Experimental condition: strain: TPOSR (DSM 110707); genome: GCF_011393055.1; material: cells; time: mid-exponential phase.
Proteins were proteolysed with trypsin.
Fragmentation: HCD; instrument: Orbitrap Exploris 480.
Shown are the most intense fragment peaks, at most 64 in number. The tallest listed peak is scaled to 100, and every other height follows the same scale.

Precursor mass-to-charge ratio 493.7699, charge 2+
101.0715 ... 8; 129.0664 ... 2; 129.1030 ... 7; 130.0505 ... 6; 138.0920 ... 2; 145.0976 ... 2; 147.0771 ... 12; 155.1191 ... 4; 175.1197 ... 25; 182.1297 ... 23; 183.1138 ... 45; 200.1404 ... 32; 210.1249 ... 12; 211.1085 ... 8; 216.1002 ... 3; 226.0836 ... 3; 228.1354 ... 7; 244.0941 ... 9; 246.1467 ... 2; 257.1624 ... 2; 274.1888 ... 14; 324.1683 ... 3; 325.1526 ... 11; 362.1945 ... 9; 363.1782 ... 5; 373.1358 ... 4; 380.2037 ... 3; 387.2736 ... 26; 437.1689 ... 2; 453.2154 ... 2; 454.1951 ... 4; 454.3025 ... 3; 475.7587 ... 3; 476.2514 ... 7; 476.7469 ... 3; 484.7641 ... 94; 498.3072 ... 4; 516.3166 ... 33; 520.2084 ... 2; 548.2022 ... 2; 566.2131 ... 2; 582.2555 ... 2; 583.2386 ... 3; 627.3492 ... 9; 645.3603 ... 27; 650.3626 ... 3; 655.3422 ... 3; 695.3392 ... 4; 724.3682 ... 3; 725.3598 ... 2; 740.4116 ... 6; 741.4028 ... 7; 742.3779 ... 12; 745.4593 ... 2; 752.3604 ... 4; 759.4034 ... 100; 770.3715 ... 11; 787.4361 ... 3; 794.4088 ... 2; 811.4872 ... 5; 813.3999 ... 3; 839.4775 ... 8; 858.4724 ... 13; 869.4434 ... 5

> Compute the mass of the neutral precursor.
That works out to 985.525 Da: (m/z − 1.00728) × 2.

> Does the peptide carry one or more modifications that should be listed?
No, none.

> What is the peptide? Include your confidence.
QVNEELVR
Assignment confidence: firm

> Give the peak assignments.
a1 (101.0715) | y1 (175.1197) | a2 (200.1404) | b2-H2O (210.1249) | b2-NH3 (211.1085) | int NE-CO (216.1002) | int NE-H2O (226.0836) | b2 (228.1354) | int NE (244.0941) | y2-NH3 (257.1624) | y2 (274.1888) | b3-H2O (324.1683) | b3-NH3 (325.1526) | int NEE (373.1358) | y6²⁺ (380.2037) | y3 (387.2736) | b4-H2O (453.2154) | b4-NH3 (454.1951) | prec-H2O²⁺ (484.7641) | y4-H2O (498.3072) | y4 (516.3166) | b5-H2O (582.2555) | b5-NH3 (583.2386) | y5-H2O (627.3492) | y5 (645.3603) | b6-H2O (695.3392) | y6-NH3 (742.3779) | y6 (759.4034) | b7-H2O (794.4088) | y7 (858.4724)

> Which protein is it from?
Ornithine carbamoyltransferase (argF, A0A6N7IMA3, Desulfofundulus thermobenzoicus), residues 255 to 262.

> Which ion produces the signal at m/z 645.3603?
You are looking at y5 at m/z 645.3603, which corresponds to the last 5 residues (EELVR), charge 1+.

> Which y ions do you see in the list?
y1, y2, y3, y4, y5, y6 and y7.